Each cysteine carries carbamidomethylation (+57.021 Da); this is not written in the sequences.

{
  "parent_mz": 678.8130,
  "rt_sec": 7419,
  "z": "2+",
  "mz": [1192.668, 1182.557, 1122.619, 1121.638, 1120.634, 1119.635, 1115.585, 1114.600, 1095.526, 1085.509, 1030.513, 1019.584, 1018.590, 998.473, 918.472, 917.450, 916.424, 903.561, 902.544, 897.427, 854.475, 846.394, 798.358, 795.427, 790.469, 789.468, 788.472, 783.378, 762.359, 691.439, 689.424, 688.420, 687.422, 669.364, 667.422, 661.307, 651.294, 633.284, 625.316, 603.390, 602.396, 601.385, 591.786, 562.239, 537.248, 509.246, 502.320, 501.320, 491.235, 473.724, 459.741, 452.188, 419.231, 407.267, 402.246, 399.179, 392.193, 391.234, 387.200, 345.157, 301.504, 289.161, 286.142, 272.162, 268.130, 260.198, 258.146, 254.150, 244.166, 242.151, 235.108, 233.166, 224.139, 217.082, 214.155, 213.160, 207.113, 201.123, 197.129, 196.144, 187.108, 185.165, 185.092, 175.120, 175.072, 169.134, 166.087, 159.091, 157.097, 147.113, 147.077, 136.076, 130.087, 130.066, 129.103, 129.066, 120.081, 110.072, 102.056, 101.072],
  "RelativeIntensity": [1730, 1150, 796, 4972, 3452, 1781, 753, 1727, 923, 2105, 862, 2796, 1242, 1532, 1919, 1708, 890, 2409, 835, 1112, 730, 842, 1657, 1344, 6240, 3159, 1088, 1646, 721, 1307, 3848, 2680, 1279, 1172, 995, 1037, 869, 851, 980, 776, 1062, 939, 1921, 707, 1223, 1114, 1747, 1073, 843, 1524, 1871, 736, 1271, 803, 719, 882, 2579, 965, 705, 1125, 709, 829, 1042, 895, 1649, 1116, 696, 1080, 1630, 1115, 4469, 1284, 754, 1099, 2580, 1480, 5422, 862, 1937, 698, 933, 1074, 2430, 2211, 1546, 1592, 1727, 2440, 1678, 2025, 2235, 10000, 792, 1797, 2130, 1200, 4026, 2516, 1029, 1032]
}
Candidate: SSPSTVFNHYAF
How sure: 98%
Other possibilities: none
Modified residues: none
Chemical formula: C63H85N15O19
Monoisotopic mass: 1355.6146 Da
Intensity explained: 23%
Bond coverage: 8 of 11
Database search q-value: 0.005
Protein match: Vitronectin (VTN, O12945)
Position in protein: 294-305
Protein's organism: Gallus gallus
Measured neutral mass: 1355.611 Da
Order not fixed by the main ion series: H9-A11
Marked peaks: {"110.072": "immonium H", "120.081": "immonium F", "136.076": "immonium Y", "147.077": "a(2)", "166.087": "y(1)", "175.072": "b(2)", "268.130": "internal PST-18", "286.142": "internal PST", "399.179": "internal FNH", "491.235": "y(8)-17^2", "537.248": "y(4)", "562.239": "internal FNHY", "591.786": "y(10)^2", "651.294": "y(5)", "798.358": "y(6)", "897.427": "y(7)", "998.473": "y(8)", "1085.509": "y(9)", "1182.557": "y(10)"}

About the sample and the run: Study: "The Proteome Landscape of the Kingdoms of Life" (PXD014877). Recorded for this sample: organism: Gallus gallus; fraction: high-pH fraction 7. Protein cleavage by trypsin. Spectra were recorded on Q Exactive using HCD fragmentation.